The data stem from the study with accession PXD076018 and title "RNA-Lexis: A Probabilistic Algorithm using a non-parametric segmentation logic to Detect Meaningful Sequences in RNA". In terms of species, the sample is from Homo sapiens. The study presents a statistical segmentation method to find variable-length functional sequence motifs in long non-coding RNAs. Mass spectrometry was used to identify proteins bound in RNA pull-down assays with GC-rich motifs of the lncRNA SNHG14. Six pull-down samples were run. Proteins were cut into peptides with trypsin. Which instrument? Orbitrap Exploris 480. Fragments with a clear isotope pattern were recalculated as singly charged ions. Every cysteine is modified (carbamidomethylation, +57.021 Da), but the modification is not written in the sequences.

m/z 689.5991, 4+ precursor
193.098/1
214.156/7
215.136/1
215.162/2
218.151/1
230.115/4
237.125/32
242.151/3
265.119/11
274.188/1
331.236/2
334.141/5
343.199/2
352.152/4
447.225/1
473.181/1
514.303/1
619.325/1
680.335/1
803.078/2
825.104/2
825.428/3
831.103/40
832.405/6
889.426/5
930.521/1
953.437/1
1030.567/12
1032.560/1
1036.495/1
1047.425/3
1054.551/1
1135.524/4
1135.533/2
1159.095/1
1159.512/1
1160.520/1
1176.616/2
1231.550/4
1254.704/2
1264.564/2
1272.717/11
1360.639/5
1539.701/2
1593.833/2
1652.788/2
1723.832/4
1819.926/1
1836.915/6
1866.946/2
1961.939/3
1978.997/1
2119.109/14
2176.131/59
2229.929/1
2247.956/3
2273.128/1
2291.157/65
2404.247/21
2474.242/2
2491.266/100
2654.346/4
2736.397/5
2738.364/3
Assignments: 2491.266: y23, 2291.157: y21, 2176.131: y20, 831.103: y23³⁺, 237.125: a2, 2404.247: y22, 2119.109: y19, 265.119: b2, 334.141: b3-H2O, 352.152: b3, 2654.346: y24, 2474.242: y23-NH3, 1593.833: y14, 447.225: b4-H2O, 2273.128: y21-H2O, 1054.551: y9, 514.303: y4
Sequence: TYSIDGPNASRPQSARPSINEIPER
ID confidence: 90%
Could also be: none
Chemical formula: C116H187N37O41
Share of listed intensity explained: 73%
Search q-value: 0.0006
Source protein: Erbin (ERBIN, Q96RT1)
Location: 1131-1155
Residues the ladder does not order: P7-R11, P12-R16, P17-E21, I22-R25